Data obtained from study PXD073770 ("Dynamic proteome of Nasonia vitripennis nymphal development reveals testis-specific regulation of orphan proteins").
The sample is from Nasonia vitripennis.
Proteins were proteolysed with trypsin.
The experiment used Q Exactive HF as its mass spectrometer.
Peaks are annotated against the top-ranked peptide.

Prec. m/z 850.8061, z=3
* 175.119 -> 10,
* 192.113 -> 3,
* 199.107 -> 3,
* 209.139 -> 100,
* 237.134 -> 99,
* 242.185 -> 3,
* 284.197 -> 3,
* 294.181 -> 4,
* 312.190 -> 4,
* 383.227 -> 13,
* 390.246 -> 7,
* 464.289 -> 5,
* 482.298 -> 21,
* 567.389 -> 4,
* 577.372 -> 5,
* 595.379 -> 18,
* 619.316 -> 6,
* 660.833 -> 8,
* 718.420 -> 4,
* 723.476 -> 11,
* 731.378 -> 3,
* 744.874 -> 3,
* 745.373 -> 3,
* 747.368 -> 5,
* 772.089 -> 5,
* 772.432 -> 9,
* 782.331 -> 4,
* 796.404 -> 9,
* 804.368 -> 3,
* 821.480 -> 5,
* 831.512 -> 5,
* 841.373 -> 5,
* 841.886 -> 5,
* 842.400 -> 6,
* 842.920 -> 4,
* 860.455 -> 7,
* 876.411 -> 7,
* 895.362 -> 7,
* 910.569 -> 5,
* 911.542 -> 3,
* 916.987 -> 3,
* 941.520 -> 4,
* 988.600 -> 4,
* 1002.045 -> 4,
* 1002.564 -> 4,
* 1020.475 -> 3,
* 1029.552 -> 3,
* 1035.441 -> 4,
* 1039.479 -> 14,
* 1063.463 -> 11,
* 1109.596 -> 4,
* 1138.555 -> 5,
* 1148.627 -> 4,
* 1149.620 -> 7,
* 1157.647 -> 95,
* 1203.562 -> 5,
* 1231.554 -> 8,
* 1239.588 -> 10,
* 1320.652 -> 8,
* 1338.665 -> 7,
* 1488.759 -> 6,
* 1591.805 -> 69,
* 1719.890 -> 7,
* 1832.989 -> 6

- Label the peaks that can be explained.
  175.12 y1 +R
390.25 y3 +SK
619.32 y6 +GGD
747.37 y7 +Q
876.41 y8 +E
1039.48 y9 +Y
1138.56 y10 +V
1239.59 y11 +T
1338.67 y12 +V
1591.81 y15 +PGV
796.40 y15++
1719.89 y16 +K
860.46 y16++
1832.99 y17 +L
916.99 y17++
1002.05 y19++ +AV
1157.65 y22++ +PTL
237.13 b2 +HV
718.42 b7
831.51 b8 +L
1320.65 y12-H2O
660.83 y12-H2O++
1148.63 y22-H2O++
209.14 a2
199.11 internal PT
242.19 internal LK
284.20 internal LAV
294.18 internal PTL-H2O
312.19 internal PTL
383.23 internal PTLA
482.30 internal PTLAV
595.38 internal PTLAVL

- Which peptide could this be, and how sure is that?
  HVPTLAVLKPGVVTVYEQGGDSKR
Confidence: near certain, 99%
Close rivals: n/a

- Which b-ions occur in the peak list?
  b2, b7 and b8.

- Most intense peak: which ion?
  m/z 209.139 = a2; the first 2 residues (HV), charge 1+, minus CO.